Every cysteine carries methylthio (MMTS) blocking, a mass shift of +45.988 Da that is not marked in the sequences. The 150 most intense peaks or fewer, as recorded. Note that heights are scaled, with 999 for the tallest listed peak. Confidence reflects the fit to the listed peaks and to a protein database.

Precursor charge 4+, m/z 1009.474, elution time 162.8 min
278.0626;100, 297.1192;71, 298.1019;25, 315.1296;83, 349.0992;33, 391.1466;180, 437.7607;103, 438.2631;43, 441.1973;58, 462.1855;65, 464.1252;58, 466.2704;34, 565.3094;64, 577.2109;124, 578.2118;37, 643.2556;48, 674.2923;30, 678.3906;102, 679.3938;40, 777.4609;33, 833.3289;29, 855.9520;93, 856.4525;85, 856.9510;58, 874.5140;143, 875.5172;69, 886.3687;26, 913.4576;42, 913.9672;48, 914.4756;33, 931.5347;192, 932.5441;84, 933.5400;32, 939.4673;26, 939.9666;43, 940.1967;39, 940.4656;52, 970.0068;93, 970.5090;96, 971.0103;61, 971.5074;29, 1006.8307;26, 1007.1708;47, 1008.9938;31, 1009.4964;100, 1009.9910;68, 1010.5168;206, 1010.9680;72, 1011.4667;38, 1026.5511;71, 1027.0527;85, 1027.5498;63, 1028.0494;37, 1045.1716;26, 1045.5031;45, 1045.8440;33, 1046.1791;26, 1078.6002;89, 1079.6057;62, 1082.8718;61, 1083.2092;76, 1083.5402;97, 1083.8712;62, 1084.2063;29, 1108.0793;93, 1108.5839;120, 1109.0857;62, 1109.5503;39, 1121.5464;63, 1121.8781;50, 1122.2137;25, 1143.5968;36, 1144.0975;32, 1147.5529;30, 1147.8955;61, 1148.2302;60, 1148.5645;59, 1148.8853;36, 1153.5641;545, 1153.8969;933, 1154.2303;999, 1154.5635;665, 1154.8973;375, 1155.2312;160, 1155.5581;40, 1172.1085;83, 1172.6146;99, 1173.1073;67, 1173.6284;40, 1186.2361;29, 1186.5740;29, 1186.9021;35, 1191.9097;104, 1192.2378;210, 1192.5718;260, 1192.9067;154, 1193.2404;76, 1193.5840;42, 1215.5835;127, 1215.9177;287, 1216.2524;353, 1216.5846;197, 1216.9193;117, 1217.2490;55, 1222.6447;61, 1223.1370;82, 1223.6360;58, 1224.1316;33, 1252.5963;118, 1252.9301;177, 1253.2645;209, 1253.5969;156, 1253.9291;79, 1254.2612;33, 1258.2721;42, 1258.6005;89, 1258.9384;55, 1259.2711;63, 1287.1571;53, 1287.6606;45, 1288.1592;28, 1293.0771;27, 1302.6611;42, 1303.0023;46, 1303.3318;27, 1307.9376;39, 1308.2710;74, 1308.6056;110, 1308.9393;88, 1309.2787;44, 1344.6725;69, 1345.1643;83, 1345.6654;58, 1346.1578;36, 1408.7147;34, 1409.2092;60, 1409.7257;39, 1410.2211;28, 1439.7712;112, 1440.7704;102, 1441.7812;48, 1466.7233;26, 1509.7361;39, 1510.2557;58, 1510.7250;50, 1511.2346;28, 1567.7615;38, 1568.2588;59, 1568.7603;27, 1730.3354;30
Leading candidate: LCQADPDLDSDKDETGAYLIDRDPTYFGPVLNYLR [99%]
Formula: C177H268N44O60S2
Observed mass: 4033.867 Da
Order not fixed by the main ion series: P6-D7, S10-D11, R22-D23, P24-Y26, N32-R35
Peaks accounted for:
| m/z | ion |
|---|---|
| 278.0626 | int. CQ |
| 315.1296 | int. QAD |
| 349.0992 | int. CQA |
| 391.1466 | b3 |
| 437.7607 | y7++ |
| 438.2631 | y7++ isotope |
| 441.1973 | int. DPDL |
| 462.1855 | b4 |
| 464.1252 | int. CQAD |
| 466.2704 | y8++ |
| 565.3094 | y4 |
| 577.2109 | b5 |
| 578.2118 | b5 isotope |
| 643.2556 | int. PDLDSD |
| 678.3906 | y5 |
| 679.3938 | y5 isotope |
| 777.4609 | y6 |
| 855.9520 | y14++ |
| 856.4525 | y14++ isotope |
| 856.9510 | y14++ 2nd isotope |
| 874.5140 | y7 |
| 875.5172 | y7 isotope |
| 913.4576 | y15++ |
| 913.9672 | y15++ isotope |
| 914.4756 | y15++ 2nd isotope |
| 931.5347 | y8 |
| 932.5441 | y8 isotope |
| 933.5400 | y8 2nd isotope |
| 939.4673 | y24+++ |
| 970.0068 | y16++ |
| 970.5090 | y16++ isotope |
| 971.0103 | y16++ 2nd isotope |
| 971.5074 | y16++ 3rd isotope |
| 1006.8307 | y26+++ |
| 1007.1708 | y26+++ isotope |
| 1026.5511 | y17++ |
| 1027.0527 | y17++ isotope |
| 1027.5498 | y17++ 2nd isotope |
| 1028.0494 | y17++ 3rd isotope |
| 1045.1716 | y27+++ |
| 1045.5031 | y27+++ isotope |
| 1045.8440 | y27+++ 2nd isotope |
| 1046.1791 | y27+++ 3rd isotope |
| 1078.6002 | y9 |
| 1079.6057 | y9 isotope |
| 1082.8718 | y28+++ |
| 1083.2092 | y28+++ isotope |
| 1083.5402 | y28+++ 2nd isotope |
| 1083.8712 | y28+++ 3rd isotope |
| 1108.0793 | y18++ |
| 1108.5839 | y18++ isotope |
| 1109.0857 | y18++ 2nd isotope |
| 1143.5968 | y19++ |
| 1144.0975 | y19++ isotope |
| 1153.5641 | y30+++ |
| 1153.8969 | y30+++ isotope |
| 1154.2303 | y30+++ 2nd isotope |
| 1154.5635 | y30+++ 3rd isotope |
| 1172.1085 | y20++ |
| 1172.6146 | y20++ isotope |
| 1173.1073 | y20++ 2nd isotope |
| 1191.9097 | y31+++ |
| 1192.2378 | y31+++ isotope |
| 1192.5718 | y31+++ 2nd isotope |
| 1192.9067 | y31+++ 3rd isotope |
| 1215.5835 | y32+++ |
| 1215.9177 | y32+++ isotope |
| 1216.2524 | y32+++ 2nd isotope |
| 1216.5846 | y32+++ 3rd isotope |
| 1222.6447 | y21++ |
| 1223.1370 | y21++ isotope |
| 1223.6360 | y21++ 2nd isotope |
| 1224.1316 | y21++ 3rd isotope |
| 1258.2721 | y33+++ |
| 1258.6005 | y33+++ isotope |
| 1258.9384 | y33+++ 2nd isotope |
| 1259.2711 | y33+++ 3rd isotope |
| 1287.1571 | y22++ |
| 1287.6606 | y22++ isotope |
| 1288.1592 | y22++ 2nd isotope |
| 1307.9376 | y34+++ |
| 1308.2710 | y34+++ isotope |
| 1308.6056 | y34+++ 2nd isotope |
| 1308.9393 | y34+++ 3rd isotope |
| 1344.6725 | y23++ |
| 1345.1643 | y23++ isotope |
| 1345.6654 | y23++ 2nd isotope |
| 1346.1578 | y23++ 3rd isotope |
| 1408.7147 | y24++ |
| 1409.2092 | y24++ isotope |
| 1439.7712 | y12 |
| 1440.7704 | y12 isotope |
| 1441.7812 | y12 2nd isotope |
| 1509.7361 | y26++ |

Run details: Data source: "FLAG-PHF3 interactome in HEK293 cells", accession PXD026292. The origin of the sample is Homo sapiens. Sample details: strain: HEK293T; material: cells (anti-FLAG immunoprecipitate); time: 48 h after transfection; extract: glycine eluate, trypsin digest. Cleavage enzyme: trypsin. Instrument and fragmentation method: Q Exactive, HCD.